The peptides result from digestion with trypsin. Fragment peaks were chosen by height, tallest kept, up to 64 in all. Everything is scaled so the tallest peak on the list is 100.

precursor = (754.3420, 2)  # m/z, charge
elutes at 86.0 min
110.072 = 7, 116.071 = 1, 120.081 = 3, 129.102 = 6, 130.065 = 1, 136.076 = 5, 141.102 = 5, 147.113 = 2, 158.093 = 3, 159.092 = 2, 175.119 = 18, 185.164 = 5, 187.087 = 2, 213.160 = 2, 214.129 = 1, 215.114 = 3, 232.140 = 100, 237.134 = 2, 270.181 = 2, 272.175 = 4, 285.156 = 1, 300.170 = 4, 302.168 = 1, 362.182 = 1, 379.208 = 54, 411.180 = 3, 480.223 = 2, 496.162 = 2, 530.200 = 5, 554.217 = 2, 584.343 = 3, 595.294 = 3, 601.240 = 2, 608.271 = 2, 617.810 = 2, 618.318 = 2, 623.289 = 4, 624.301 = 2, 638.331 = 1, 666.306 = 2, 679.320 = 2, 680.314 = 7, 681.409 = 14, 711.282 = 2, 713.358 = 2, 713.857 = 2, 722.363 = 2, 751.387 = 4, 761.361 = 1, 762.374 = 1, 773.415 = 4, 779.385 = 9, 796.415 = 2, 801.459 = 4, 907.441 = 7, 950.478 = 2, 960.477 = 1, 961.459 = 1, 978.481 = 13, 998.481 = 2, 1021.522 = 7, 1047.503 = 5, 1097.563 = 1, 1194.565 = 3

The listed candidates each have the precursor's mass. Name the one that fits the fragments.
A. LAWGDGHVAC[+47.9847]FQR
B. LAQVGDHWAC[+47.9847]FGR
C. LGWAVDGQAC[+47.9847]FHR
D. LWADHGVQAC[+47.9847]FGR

D

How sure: highly likely, 90%
Assigned peaks: imm H at 110.072, imm F at 120.081, y1-NH3 at 158.093, imm W at 159.092, y1 at 175.119, y2-H2O at 214.129, y2-NH3 at 215.114, y2 at 232.140, a2 at 272.175, internal GVQ at 285.156, b2 at 300.170, y3-NH3 at 362.182, y3 at 379.208, y4 at 530.200, a5 at 595.294, y5 at 601.240, b5 at 623.289, b6 at 680.314, a7 at 751.387, b7 at 779.385, b8 at 907.441, a9 at 950.478, b9-H2O at 960.477, b9-NH3 at 961.459, b9 at 978.481